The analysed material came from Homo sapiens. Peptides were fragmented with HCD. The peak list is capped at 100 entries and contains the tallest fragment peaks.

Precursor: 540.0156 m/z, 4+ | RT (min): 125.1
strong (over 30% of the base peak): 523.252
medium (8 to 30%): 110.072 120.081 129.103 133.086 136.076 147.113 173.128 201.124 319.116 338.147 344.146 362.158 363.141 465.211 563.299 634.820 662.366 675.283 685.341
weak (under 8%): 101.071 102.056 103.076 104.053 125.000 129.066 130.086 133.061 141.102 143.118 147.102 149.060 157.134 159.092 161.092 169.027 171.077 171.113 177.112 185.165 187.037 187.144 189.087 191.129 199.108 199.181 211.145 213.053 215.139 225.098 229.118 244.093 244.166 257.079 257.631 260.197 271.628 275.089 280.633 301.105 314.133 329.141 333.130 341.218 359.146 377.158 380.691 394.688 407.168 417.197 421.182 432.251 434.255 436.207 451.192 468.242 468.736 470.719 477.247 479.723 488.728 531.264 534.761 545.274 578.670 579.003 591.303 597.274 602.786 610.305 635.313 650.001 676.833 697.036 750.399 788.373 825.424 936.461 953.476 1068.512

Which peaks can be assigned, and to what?
101.071 (Imm-Q) | 102.056 (Imm-E) | 104.053 (Imm-M) | 110.072 (Imm-H) | 129.103 (y1-H2O) | 130.086 (y1-NH3) | 136.076 (Imm-Y) | 147.113 (y1) | 225.098 (b2) | 271.628 (b5-H2O^2) | 280.633 (b5^2) | 314.133 (internal PTD) | 329.141 (b6-H2O^2) | 338.147 (b6^2) | 344.146 (b3-H2O) | 362.158 (b3) | 394.688 (b7^2) | 417.197 (internal DITS) | 434.255 (y3) | 436.207 (b8-H2O^2) | 451.192 (internal HPTD) | 468.242 (y7-H2O^2) | 468.736 (y7-NH3^2) | 477.247 (y7^2) | 479.723 (b9-H2O^2) | 488.728 (b9^2) | 534.761 (y8^2) | 545.274 (b10^2) | 563.299 (y4) | 591.303 (y9^2) | 602.786 (b11^2) | 634.820 (y10^2) | 662.366 (y5) | 675.283 (b6) | 676.833 (y11-NH3^2) | 685.341 (y11^2) | 788.373 (b7) | 825.424 (y6) | 936.461 (y7-NH3) | 1068.512 (y8)

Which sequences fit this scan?
1. SHHPTDITSLDQYVERMK (prob. 99%)

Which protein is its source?
Endoplasmin (HSP90B1, P14625), residues 515 to 532.

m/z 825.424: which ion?
The peak at m/z 825.424 is assigned to y6, which represents the last 6 residues (YVERMK), charge 1+.